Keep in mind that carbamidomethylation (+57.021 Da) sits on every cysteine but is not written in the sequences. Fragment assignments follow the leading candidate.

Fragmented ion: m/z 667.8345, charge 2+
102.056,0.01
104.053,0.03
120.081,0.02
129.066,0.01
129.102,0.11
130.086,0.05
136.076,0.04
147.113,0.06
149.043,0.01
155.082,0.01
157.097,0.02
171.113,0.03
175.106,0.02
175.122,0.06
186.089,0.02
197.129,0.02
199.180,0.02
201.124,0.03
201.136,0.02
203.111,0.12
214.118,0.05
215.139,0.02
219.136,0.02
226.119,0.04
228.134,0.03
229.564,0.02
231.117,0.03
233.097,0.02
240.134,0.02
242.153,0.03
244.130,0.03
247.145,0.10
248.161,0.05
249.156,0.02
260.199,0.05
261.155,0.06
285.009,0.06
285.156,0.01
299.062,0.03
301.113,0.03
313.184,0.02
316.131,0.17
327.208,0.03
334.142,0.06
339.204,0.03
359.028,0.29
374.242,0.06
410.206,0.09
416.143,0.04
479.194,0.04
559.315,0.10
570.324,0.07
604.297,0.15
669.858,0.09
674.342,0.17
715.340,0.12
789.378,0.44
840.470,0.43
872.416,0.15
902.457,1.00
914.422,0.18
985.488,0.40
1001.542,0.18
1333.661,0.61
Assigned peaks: 902.457 is y8; 789.378 is y7; 1001.542 is y9; 674.342 is y6; 316.131 is b3-H2O; 129.102 is y1-H2O; 559.315 is y5; 374.242 is y3; 147.113 is y1; 334.142 is b3; 261.155 is y2; 130.086 is y1-NH3; 416.143 is internal DDGQ; 104.053 is imm(M); 301.113 is internal DGQ; 244.130 is y2-NH3; 175.106 is a2
Peptide candidates:
- TTMVLDDGQLNK (confidence 99%)
Modifications: none; Molecular formula: C55H95N15O21S; Mass error: -0.2 ppm; Bonds covered: 8 of 11; Taxon: Chlamydomonas reinhardtii; Neutral mass: 1333.654 Da

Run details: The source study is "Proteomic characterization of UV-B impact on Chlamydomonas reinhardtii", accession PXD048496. The material is from Chlamydomonas reinhardtii. Sample conditions: material: cells, membrane-enriched pellet; treatment: UV-B; time: 16 h; medium: High Salt Medium. Cleaved with trypsin. Data were collected on Q Exactive HF.